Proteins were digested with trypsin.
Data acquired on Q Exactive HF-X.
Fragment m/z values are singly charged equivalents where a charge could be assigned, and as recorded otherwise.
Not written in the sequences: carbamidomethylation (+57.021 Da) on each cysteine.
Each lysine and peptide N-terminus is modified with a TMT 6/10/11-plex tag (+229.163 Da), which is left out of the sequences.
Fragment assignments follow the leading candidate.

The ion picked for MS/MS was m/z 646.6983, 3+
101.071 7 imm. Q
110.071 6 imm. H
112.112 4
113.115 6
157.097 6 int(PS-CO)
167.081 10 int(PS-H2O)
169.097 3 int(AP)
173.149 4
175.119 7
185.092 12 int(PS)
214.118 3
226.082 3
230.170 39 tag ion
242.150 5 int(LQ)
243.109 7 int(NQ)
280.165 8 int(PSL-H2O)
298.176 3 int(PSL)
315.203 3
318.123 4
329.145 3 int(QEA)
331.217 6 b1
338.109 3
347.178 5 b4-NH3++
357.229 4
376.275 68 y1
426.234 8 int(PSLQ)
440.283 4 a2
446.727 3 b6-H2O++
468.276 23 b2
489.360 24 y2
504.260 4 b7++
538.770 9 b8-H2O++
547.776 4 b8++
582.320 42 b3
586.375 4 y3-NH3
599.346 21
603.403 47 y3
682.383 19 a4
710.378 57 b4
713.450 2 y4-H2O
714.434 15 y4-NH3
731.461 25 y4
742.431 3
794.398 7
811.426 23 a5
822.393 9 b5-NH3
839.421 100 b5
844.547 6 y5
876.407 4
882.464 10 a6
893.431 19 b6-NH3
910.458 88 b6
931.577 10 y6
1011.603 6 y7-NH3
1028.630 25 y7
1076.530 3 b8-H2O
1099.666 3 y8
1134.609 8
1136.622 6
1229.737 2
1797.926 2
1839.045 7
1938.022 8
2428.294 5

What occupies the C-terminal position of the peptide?
K (lysine).

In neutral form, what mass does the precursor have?
The calculation (m/z − 1.00728) × 3 returns 1937.073 Da.

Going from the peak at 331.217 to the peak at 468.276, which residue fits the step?
Observed difference: 137.059. Matching residue: histidine (H). Residue mass: 137.059.

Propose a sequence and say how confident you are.
THNQEAPSLQNIK
Probability: 99%
Other contenders: none

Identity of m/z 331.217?
At m/z 331.217 the ion is b1, which denotes the first residue (T), charge 1+.